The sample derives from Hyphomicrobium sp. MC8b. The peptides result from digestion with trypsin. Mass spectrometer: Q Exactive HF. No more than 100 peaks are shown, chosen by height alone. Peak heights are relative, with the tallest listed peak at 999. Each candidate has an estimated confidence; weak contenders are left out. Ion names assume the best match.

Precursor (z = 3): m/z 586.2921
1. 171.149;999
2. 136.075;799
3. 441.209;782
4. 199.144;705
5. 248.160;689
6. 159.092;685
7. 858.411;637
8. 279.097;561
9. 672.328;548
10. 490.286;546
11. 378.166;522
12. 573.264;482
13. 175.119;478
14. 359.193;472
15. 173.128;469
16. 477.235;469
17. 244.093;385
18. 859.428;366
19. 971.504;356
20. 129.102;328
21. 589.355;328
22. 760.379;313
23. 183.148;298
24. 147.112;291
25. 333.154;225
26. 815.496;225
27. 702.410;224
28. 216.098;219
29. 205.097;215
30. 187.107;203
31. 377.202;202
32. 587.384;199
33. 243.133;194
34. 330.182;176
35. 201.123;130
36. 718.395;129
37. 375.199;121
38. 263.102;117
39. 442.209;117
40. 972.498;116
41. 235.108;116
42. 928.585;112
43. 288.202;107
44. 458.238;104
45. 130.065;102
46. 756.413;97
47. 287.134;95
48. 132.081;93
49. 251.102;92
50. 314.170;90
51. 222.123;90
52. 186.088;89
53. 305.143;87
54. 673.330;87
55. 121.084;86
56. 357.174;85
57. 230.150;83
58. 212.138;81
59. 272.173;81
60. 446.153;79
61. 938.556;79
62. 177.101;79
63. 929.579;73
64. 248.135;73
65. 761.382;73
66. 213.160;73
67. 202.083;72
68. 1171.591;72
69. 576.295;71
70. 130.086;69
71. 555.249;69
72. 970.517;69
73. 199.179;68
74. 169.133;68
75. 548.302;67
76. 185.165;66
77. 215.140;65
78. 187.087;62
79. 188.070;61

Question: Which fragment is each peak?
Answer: 129.102 (y1-H2O); 130.086 (y1-NH3); 136.075 (Imm-Y); 147.112 (y1); 171.149 (a2); 199.144 (b2); 230.150 (y2-H2O); 248.160 (y2); 359.193 (y3-H2O); 377.202 (y3); 378.166 (internal VYD); 446.153 (internal DSNE); 477.235 (b4); 490.286 (y4); 589.355 (y5); 718.395 (y6)

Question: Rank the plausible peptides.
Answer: VVYDVFDSNEVLETK, probability 0.99

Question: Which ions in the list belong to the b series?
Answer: b2 and b4.

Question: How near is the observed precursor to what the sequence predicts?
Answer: The deviation from the calculated m/z of 586.2928 is -1.3 ppm.

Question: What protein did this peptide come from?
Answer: Putrescine-binding periplasmic protein (SAMN04488557_3933, A0A1I7NW60, Hyphomicrobium facile), residues 58 to 72; it is shared, with other genes numbering 1.